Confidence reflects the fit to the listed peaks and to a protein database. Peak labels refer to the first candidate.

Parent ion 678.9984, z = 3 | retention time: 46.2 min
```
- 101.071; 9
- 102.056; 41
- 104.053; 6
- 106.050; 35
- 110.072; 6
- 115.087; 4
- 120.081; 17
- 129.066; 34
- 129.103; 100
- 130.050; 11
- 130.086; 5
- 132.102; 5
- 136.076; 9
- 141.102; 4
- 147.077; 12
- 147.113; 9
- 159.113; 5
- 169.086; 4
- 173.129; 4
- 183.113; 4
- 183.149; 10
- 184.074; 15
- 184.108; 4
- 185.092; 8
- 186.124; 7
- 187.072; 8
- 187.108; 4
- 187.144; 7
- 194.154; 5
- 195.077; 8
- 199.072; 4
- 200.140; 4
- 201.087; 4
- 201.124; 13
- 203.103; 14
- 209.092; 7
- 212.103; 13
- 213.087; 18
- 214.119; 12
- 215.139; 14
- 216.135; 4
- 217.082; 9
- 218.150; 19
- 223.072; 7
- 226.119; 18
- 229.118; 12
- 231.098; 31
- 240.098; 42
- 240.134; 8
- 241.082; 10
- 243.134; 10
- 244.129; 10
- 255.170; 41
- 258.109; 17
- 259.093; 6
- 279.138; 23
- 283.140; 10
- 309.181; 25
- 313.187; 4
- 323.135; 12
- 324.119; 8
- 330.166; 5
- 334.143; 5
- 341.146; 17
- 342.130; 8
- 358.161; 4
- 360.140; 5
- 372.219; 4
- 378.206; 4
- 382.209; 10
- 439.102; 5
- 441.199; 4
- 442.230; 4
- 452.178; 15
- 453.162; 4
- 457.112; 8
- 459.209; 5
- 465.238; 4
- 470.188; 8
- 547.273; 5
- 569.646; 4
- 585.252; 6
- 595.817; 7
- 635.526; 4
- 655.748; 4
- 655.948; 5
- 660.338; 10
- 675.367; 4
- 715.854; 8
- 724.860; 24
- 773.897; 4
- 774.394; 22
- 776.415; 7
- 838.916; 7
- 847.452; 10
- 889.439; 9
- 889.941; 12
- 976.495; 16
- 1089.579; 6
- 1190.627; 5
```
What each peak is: imm(Q) (101.07); a1 (102.06); y1-H2O (129.10); y1-NH3 (130.09); y1 (147.11); y2-H2O (200.14); y2-NH3 (201.12); y2 (218.15); b2-H2O (240.10); b2-NH3 (241.08); b2 (258.11); y3-NH3 (330.17); b3-H2O (341.15); b3-NH3 (342.13); internal-EVE (358.16); internal-EET (360.14); y4-NH3 (459.21); b4-H2O (470.19); y5 (547.27); y11^2 (595.82); y12^2 (660.34); y6 (675.37); y13-H2O^2 (715.85); y13^2 (724.86); y14^2 (774.39); y7 (776.42); y15^2 (838.92); y8 (847.45); y16^2 (889.44); y16^2 13C (889.94); y9 (976.50); y10 (1089.58); y11 (1190.63)
First choice: EQTEVEETIEATKAEEAK 99%
Formula: C84H139N21O37; Precursor mass error: +4.6 ppm; Protein's organism: Mus musculus

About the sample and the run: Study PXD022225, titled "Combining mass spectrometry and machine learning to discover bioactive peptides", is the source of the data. The biological source of the sample is Mus musculus. Recorded for this sample: material: brain; strain: C57BL/KS; genotype: Lepr db/+; health: lean control; time: age 15 weeks. The samples were not digested with a protease. Spectra were acquired by HCD fragmentation.